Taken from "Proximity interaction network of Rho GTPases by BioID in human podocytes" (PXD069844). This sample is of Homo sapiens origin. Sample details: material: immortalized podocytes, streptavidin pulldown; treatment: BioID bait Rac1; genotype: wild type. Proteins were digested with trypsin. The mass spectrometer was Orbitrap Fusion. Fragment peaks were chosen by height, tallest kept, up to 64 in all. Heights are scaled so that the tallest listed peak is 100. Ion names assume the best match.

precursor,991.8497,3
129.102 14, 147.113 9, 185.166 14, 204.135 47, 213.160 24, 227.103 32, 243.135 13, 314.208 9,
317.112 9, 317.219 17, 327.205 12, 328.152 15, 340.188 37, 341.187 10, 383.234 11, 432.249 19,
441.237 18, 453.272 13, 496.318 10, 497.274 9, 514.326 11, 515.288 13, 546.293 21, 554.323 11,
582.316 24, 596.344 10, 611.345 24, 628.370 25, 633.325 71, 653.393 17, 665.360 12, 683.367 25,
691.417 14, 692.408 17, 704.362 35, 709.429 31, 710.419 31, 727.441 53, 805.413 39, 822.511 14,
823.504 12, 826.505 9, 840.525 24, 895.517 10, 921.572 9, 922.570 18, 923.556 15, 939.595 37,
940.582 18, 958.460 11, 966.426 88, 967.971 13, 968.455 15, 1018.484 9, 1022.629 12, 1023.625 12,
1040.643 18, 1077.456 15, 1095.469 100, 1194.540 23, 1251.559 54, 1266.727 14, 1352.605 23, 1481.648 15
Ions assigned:
147.113 y1 +K
204.135 y2 +G
317.219 y3 +L
432.249 y4 +D
546.293 y5 +N
633.325 y6 +S
704.362 y7 +A
805.413 y8 +T
966.426 y9 +C(+58.01)
1095.469 y10 +E
1194.540 y11 +V
1251.559 y12 +G
1352.605 y13 +T
1481.648 y14 +E
213.160 b2 +VL
514.326 b5 +STL
628.370 b6 +N
727.441 b7 +V
840.525 b8 +L
939.595 b9 +V
1040.643 b10 +T
1266.727 b12 +PE
129.102 y1-H2O
1077.456 y10-H2O
958.460 y18-H2O++
383.234 b4-H2O
496.318 b5-H2O
611.345 b6-NH3
709.429 b7-H2O
710.419 b7-NH3
822.511 b8-H2O
823.504 b8-NH3
921.572 b9-H2O
922.570 b9-NH3
1022.629 b10-H2O
1023.625 b10-NH3
185.166 a2
227.103 PE internal
243.135 EL internal
314.208 LVT internal
317.112 SND internal
327.205 LNV internal
328.152 TPE internal
340.188 PEL internal
441.237 TPEL internal
453.272 PELL internal
582.316 PELLE internal
683.367 PELLET internal
Likeliest peptide: VLSTLNVLVTPELLETGVEC(+58.01)TASNDLGK
Estimated probability: 99%
Alternatives: nothing close
Calculated monoisotopic mass: 2972.5264 Da; Cleavages seen: 22 of 27; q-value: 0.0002; Protein: Cell surface glycoprotein MUC18 (MCAM, P43121); Protein positions: 480-507; Observed mass: 2972.527 Da